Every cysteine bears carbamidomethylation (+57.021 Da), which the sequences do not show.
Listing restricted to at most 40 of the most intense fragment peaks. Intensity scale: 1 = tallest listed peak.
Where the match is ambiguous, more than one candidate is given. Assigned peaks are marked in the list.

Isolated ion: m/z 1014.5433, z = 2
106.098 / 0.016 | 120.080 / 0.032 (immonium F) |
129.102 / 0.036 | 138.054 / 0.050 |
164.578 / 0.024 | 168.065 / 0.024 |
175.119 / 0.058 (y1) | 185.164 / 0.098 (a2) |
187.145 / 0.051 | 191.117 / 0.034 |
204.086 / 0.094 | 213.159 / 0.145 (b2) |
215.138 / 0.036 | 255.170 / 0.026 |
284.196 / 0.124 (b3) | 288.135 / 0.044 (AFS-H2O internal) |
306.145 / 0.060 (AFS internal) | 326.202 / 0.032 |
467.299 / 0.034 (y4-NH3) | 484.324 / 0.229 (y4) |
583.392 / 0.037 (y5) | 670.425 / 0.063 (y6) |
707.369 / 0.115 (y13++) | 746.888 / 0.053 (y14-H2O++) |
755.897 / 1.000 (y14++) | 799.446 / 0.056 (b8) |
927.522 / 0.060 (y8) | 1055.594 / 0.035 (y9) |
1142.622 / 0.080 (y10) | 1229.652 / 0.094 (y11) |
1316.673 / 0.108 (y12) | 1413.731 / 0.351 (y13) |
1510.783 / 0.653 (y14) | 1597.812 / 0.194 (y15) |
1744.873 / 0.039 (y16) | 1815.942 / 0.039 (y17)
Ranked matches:
1. LVAFSPPSSSQQESVPVLR (confidence 99%)
PTMs: none | Calculated monoisotopic mass: 2027.0688 Da | Mass error: +1.6 ppm | Protein match: Bacterial alpha-2-macroglobulin MG10 domain-containing protein (TGME49_215910, A0A125YHY7) | Neutral mass: 2027.072 Da

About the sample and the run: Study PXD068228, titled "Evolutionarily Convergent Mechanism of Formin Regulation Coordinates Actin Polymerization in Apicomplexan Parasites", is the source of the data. Organism of origin: Toxoplasma gondii ME49. Experimental condition: strain: ME49; extract: in-gel tryptic digest. Digestion: trypsin. MS instrument: Orbitrap Eclipse.